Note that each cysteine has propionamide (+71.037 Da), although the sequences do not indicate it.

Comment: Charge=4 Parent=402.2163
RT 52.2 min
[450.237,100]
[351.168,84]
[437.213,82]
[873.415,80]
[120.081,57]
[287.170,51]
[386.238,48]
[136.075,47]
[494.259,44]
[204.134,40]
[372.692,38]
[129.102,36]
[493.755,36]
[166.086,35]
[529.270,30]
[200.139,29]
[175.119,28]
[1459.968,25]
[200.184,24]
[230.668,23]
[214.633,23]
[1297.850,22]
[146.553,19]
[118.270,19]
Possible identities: {"NLHHELELAVVM[Oxidation]GK": "99%"}
Chemical formula: C70H116N20O21S
Error: +1.0 ppm
Share of listed intensity explained: 68%
Bonds covered: 7 of 13
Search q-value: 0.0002
Protein: Oxaloacetate tautomerase FAHD1, mitochondrial (FAHD1, Q2HJ98)
Taxon: Bos taurus
Measured neutral mass: 1604.836 Da
Peak annotations:
ion	m/z
y4+	450.237
y3+	351.168
b7++	437.213
b7+	873.415
y3-CH4SO+	287.170
y4-CH4SO+	386.238
b8++ isotope	494.259
y2+	204.134
b6++	372.692
y1-H2O+	129.102
b8++	493.755
b9++	529.270
a2+	200.139

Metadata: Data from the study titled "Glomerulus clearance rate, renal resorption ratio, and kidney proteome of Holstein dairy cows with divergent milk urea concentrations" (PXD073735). The biological material was derived from Bos taurus. Sample details: strain: German Holstein; material: kidney cortex and medulla; medium: total mixed ration, 15% crude protein. The proteins were cleaved with trypsin. Spectra from Q Exactive HF.